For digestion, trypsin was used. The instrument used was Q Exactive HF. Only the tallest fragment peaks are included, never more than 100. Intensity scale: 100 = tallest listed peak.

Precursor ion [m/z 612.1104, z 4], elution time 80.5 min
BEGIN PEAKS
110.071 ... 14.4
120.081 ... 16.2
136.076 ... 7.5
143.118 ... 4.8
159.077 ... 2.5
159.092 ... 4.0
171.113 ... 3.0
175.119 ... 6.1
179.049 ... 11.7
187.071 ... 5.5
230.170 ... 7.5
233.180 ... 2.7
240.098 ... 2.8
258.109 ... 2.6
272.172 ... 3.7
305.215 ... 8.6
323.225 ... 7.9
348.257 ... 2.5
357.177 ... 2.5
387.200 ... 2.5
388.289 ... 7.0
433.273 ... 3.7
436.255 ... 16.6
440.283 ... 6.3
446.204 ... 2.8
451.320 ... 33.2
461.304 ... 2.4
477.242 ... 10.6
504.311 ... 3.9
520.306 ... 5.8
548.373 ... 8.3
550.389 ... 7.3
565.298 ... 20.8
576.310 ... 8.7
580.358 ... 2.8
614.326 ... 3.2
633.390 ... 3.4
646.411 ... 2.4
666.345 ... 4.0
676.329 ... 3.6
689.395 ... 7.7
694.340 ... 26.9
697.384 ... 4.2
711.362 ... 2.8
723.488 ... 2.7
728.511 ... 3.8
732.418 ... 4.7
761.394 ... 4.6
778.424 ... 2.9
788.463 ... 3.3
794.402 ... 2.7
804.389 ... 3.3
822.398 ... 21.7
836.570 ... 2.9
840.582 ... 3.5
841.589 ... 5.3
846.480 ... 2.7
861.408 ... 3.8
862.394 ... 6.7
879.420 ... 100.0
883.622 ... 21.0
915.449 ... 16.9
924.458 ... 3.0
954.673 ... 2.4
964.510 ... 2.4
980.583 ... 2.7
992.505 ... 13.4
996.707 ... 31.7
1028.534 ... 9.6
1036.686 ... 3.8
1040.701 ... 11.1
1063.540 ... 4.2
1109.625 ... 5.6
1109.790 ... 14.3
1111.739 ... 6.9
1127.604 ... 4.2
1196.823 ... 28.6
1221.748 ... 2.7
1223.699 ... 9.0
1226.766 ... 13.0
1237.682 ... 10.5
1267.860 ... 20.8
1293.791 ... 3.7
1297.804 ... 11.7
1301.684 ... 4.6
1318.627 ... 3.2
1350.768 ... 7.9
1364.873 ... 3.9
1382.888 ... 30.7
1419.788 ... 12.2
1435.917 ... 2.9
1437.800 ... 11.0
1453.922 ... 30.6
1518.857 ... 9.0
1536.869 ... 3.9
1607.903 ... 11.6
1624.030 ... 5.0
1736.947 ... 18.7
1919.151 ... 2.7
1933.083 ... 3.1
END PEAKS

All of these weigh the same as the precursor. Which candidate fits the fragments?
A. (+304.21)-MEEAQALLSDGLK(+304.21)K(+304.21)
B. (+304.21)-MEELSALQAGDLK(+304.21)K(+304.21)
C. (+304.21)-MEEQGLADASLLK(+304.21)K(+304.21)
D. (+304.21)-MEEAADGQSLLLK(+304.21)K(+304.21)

Option C, (+304.21)-MEEQGLADASLLK(+304.21)K(+304.21). Compare the matched b and y ions: 6 for A, 7 for B, 16 for C and 7 for D.

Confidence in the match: 0.99
Peak identities:
GL-CO internal: 143.118
AS internal: 159.077
GL internal: 171.113
AD internal: 187.071
EQ-H2O internal: 240.098
EQ internal: 258.109
whole tag: 305.215
GLAD internal: 357.177
b1: 436.255
y1: 451.320
b2: 565.298
a3: 666.345
b3-H2O: 676.329
b3: 694.340
a4: 794.402
b4-H2O: 804.389
b4: 822.398
b5-H2O: 861.408
b5-NH3: 862.394
b5: 879.420
y2: 883.622
a6: 964.510
b6: 992.505
y3: 996.707
b7: 1063.540
y4: 1109.790
y5: 1196.823
y6: 1267.860
b10-H2O: 1318.627
y7-H2O: 1364.873
y7: 1382.888
y8-H2O: 1435.917
y8: 1453.922
y10: 1624.030